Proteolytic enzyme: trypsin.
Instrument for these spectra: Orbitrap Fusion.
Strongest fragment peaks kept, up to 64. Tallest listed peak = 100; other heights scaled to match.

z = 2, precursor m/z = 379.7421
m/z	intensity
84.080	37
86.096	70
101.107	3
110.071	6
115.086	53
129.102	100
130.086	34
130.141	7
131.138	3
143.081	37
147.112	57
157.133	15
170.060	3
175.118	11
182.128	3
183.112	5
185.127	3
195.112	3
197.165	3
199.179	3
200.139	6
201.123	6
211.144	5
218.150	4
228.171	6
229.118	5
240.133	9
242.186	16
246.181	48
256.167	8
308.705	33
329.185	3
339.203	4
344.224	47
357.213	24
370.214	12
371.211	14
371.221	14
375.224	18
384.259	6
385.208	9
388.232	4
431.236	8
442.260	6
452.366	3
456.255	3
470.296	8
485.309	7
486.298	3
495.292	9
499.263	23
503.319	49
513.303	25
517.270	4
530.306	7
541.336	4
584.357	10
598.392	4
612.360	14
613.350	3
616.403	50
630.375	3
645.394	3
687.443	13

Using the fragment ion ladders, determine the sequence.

Precursor: m/z 379.7421; charge: 2+; neutral mass: 757.470 Da.

y ions, from the C-terminus, starting at water plus a proton (19.018):
y1 147.112: +128.094 = K
y2 246.181: +99.069 = V
y3 375.224: +129.043 = E
y4 503.319: +128.095 = K
y5 616.403: +113.084 = L/I
y6 687.443: +71.040 = A
Remaining mass between the last y ion and MH+: 71.03 = A

b series read N-terminus first; origin at a proton (1.007):
b2 143.081: +142.074 = a mass that would fit A + A
b3 256.167: +113.086 = L/I
b4 384.259: +128.092 = K
b5 513.303: +129.044 = E
Taking water and the last b ion from MH+ leaves 227.16 = maybe K + V; order not shown

Record: peptide AALKEVK, matched; mass 757.470 Da, calculated. Caveat: nothing in these steps tells L from I.

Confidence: 0.99
Fragment annotation:
imm(K-NH3) 84.080
imm(L/I) 86.096
imm(K) 101.107
a2 115.086
y1-H2O 129.102
y1-NH3 130.086
b2 143.081
y1 147.112
internal AL-CO 157.133
internal AL 185.127
internal EV-CO 201.123
a3 228.171
internal EV 229.118
internal LK 242.186
y2 246.181
b3 256.167
y5++ 308.705
y6++ 344.224
y3-H2O 357.213
y3 375.224
b4 384.259
internal LKEV 470.296
y4-H2O 485.309
b5-H2O 495.292
y4 503.319
b5 513.303
y5-H2O 598.392
y5 616.403
y6 687.443